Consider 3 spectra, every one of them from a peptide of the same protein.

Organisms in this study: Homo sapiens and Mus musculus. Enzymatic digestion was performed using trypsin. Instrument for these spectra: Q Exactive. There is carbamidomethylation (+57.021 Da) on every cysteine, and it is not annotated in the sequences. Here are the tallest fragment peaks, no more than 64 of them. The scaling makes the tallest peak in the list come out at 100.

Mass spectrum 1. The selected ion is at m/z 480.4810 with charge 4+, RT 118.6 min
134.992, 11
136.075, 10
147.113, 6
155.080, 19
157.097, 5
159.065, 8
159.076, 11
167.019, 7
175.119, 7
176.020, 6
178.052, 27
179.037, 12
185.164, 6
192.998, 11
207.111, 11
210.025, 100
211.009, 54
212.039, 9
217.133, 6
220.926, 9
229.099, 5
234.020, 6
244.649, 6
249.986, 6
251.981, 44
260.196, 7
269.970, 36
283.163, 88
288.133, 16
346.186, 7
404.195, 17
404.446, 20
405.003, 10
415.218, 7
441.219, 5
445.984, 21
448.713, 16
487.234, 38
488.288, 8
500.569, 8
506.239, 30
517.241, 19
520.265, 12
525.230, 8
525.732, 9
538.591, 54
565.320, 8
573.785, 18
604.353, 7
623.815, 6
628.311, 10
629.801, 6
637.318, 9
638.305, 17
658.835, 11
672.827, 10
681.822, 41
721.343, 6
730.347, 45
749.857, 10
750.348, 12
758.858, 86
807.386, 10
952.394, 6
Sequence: ASFPGPSELHSEDSRFR
Confidence in the match: secure, 99%
Runners-up: none
Fragment assignments: y4^2 = 283.163 | y13^2 = 758.858 | y14^3 = 538.591 | y12^2 = 730.347 | y11^2 = 681.822 | y12^3 = 487.234 | y13^3 = 506.239 | y14^4 13C = 404.446 | y8^2 = 517.241 | internal PG = 155.080 | y9^2 = 573.785 | y14^4 = 404.195 | y10^2 = 638.305 | y7^2 = 448.713 | b3-18 = 288.133 | y13-17^2 = 750.348 | b2 = 159.076 | y14^2 = 807.386 | y13-18^2 = 749.857 | y4 = 565.320 | y1 = 175.119 | y12-18^2 = 721.343

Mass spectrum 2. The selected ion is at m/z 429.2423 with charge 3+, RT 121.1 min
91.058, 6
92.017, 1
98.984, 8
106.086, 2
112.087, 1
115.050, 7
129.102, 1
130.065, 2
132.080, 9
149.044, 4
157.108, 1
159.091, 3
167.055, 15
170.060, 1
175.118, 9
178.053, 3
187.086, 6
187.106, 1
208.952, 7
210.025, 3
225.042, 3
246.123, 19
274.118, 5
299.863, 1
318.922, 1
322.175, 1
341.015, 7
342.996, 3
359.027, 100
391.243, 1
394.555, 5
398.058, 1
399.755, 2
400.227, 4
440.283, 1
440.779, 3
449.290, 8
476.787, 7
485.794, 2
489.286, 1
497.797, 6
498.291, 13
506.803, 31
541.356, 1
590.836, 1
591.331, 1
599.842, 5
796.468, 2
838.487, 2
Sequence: SWDVTRPLRR
Confidence in the match: secure, 99%
Runners-up: none
Fragment assignments: y8^2 = 506.803 | a2 = 246.123 | y8-17^2 = 498.291 | y1 = 175.118 | y7^2 = 449.290 | y8-18^2 = 497.797 | b2 = 274.118 | y9^2 = 599.842 | y9^3 = 400.227 | Imm-W = 159.091 | y7-17^2 = 440.779 | y6^2 = 399.755 | y7^3 = 299.863 | y9-17^2 = 591.331 | y1-18 = 157.108 | y4 = 541.356 | y6-17^2 = 391.243 | y7-18^2 = 440.283 | y9-18^2 = 590.836 | Imm-R-17 = 112.087

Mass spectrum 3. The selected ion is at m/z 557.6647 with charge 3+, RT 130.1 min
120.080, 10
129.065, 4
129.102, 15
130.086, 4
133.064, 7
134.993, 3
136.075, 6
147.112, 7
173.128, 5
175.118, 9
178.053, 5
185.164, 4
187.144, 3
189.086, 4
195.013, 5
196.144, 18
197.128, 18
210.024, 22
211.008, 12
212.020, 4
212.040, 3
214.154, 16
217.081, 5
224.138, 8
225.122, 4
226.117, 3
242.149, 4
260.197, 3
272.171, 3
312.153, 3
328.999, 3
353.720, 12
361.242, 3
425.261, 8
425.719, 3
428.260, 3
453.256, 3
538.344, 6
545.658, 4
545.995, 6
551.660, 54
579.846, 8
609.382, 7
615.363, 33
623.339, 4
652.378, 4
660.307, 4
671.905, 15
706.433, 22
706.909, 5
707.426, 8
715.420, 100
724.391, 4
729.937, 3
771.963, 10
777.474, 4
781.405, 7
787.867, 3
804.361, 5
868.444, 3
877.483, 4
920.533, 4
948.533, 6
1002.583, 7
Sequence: QLSLARPQAPALHLR
Confidence in the match: secure, 99%
Runners-up: none
Fragment assignments: y13^2 = 715.420 | prec-18^3 = 551.660 | y11^2 = 615.363 | y6 = 706.433 | a2 = 214.154 | y12^2 = 671.905 | y6^2 = 353.720 | y14^2 = 771.963 | y1 = 175.118 | y10^2 = 579.846 | b2-18 = 224.138 | y3 = 425.261 | y9 = 1002.583 | y5 = 609.382 | y4 = 538.344 | y13-17^2 = 706.909 | b2 = 242.149 | b2-17 = 225.122 | b6-17 = 652.378 | y7 = 777.474 | b8-17 = 877.483 | b3-17 = 312.153 | internal ARPQ = 453.256 | internal PQ = 226.117 | internal SLAR = 428.260

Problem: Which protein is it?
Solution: Growth/differentiation factor 15 (GDF15, Q99988, Homo sapiens).

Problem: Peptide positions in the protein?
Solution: ASFPGPSELHSEDSRFR (38-54), SWDVTRPLRR (134-143), QLSLARPQAPALHLR (144-158).

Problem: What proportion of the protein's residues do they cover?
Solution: The covered part amounts to 42 of 308 residues (14%).